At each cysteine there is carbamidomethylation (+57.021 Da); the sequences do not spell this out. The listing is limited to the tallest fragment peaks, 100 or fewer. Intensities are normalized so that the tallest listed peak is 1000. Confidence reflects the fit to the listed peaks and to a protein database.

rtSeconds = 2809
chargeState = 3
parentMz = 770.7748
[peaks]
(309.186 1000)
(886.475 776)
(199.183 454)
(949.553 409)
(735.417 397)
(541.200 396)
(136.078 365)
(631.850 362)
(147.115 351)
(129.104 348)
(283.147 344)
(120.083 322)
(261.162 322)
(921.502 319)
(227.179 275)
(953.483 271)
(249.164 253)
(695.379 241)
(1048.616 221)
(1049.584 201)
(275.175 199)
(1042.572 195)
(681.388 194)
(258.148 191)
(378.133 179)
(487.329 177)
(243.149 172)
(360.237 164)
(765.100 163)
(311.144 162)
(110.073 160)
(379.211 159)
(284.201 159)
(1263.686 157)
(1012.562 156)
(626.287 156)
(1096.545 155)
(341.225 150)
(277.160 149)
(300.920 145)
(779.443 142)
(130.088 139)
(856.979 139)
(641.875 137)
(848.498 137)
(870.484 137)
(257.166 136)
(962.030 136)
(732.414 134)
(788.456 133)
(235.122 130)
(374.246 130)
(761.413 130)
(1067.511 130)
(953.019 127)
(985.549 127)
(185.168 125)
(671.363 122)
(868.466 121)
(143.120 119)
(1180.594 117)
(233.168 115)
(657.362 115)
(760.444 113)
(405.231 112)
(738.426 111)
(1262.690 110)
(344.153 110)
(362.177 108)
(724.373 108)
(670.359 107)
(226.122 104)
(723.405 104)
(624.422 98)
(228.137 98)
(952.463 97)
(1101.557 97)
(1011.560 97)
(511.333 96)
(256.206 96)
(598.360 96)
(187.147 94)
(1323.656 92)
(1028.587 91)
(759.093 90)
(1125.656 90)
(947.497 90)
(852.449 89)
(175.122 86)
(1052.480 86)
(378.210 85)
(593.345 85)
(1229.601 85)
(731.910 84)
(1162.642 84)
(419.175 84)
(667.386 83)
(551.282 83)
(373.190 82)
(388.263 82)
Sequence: LLNKEEITSPHVTLPYSIQK
P(correct): 99%
Formula: C105H172N26O32; Matched intensity: 42%; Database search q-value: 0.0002; Organism: Brochothrix thermosphacta; Order not fixed by the main ion series: E6-S9, P15-S17
Identified fragments: 199.183 is a2 | 949.553 is y8 | 735.417 is y6 | 136.078 is imm Y | 631.850 is b11++ | 147.115 is y1 | 129.104 is y1-H2O | 921.502 is y16++ | 227.179 is b2 | 695.379 is y18+++ | 1048.616 is y9 | 275.175 is y2 | 1042.572 is y18++ | 681.388 is b12++ | 258.148 is y2-NH3 | 765.100 is precursor-NH3+++ | 110.073 is imm H | 1263.686 is b11 isotope | 341.225 is b3 | 779.443 is b14-H2O++ | 130.088 is y1-NH3 | 856.979 is y15++ | 641.875 is y11++ | 848.498 is y7 | 257.166 is y2-H2O | 962.030 is b17++ | 732.414 is b13++ isotope | 788.456 is b14++ | 953.019 is b17-H2O++ | 985.549 is y17++ | 1262.690 is b11 | 723.405 is b13-NH3++ | 1011.560 is b9-NH3 | 598.360 is b5 | 1028.587 is b9 | 593.345 is y10++ | 731.910 is b13++ | 388.263 is y3

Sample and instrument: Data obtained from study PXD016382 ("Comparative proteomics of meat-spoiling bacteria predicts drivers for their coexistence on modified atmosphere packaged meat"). Sample details: material: bacterial cells; medium: meat simulation medium; time: exponential growth phase. The proteins underwent trypsin digestion. The instrument was Q Exactive HF-X, and the fragmentation method was HCD.